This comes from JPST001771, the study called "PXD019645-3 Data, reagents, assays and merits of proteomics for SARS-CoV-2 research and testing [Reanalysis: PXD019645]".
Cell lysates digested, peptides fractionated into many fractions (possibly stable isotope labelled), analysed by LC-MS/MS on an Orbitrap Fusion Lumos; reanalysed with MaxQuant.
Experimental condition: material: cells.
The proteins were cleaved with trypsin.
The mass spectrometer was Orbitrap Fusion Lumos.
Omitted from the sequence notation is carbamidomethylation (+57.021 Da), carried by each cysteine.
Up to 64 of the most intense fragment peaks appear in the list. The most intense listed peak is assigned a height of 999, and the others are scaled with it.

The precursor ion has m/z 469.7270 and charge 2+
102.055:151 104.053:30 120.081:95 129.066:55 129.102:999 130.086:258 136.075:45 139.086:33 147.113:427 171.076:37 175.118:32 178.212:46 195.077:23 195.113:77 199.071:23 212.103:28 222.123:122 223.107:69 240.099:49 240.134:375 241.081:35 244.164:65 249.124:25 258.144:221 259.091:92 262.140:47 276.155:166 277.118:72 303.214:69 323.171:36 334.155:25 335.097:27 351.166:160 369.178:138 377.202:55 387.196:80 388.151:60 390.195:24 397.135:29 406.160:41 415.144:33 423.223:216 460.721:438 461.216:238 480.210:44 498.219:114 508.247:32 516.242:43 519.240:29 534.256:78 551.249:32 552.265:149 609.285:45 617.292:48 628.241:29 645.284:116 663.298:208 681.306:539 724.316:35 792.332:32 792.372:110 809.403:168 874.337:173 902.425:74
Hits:
#1 EKEEFEK (99%)
Chemical formula: C41H63N9O16 | Bonds covered: 6 of 6 | Neutral mass: 937.439 Da
Fragment assignments:
129.102  y1-18
681.306  y5
460.721  p-18^2
147.113  y1
240.134  b2-18
130.086  y1-17
461.216  p-17^2
258.144  b2
423.223  y3
663.298  b5
809.403  y6
276.155  y2
102.055  a1
552.265  y4
369.178  b3-18
645.284  b5-18
498.219  b4-18
792.372  y6-17
120.081  imm(F)
259.091  EE internal
534.256  y4-18
277.118  EF internal
388.151  EEF-18 internal
406.160  EEF internal
241.081  EE-18 internal
249.124  EF-28 internal